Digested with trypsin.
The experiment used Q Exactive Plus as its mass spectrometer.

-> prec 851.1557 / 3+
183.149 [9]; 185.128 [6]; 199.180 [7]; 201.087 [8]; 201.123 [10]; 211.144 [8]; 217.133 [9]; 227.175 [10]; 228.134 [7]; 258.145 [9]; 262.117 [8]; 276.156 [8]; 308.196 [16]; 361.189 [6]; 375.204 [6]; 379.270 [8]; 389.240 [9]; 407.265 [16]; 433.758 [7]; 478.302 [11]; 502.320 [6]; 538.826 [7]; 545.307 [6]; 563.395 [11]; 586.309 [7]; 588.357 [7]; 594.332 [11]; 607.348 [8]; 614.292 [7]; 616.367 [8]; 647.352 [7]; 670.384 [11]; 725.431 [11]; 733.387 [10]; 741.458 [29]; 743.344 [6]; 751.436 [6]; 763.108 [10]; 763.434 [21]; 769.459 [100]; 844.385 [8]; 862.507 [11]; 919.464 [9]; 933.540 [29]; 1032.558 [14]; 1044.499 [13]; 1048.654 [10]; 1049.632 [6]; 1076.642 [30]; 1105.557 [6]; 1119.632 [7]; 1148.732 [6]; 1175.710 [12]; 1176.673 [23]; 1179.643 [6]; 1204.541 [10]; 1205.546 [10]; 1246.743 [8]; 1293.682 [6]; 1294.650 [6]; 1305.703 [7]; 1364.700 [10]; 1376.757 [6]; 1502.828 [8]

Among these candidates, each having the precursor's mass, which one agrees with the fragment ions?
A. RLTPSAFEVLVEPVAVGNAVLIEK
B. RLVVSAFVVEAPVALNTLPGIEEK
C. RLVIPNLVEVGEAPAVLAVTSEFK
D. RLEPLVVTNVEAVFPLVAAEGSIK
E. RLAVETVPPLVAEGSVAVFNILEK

E = RLAVETVPPLVAEGSVAVFNILEK. Tally of matched b and y ions: 4 for A, 1 for B, 0 for C, 0 for D and 19 for E.

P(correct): 99%
Annotation:
int. PL-CO 183.149
int. LA 185.128
int. IL-CO 199.180
int. AE 201.087
int. TV 201.123
int. PL 211.144
int. IL 227.175
int. NI 228.134
y2-H2O+ 258.145
int. FN 262.117
y2+ 276.156
int. PPL 308.196
int. VFN 361.189
int. FNI 375.204
y3+ 389.240
int. VPPL 407.265
b8++ 433.758
int. PPLVA 478.302
y4+ 502.320
b10++ 538.826
b11++ 588.357
int. PPLVAE 607.348
y5+ 616.367
b6+ 670.384
a7+ 741.458
b7-H2O+ 751.436
y6+ 763.434
b7+ 769.459
y7+ 862.507
y8+ 933.540
a10+ 1048.654
b10+ 1076.642
y10+ 1119.632
b11+ 1175.710
y11+ 1176.673
b12+ 1246.743
y12+ 1305.703
y13+ 1376.757
b15-NH3+ 1502.828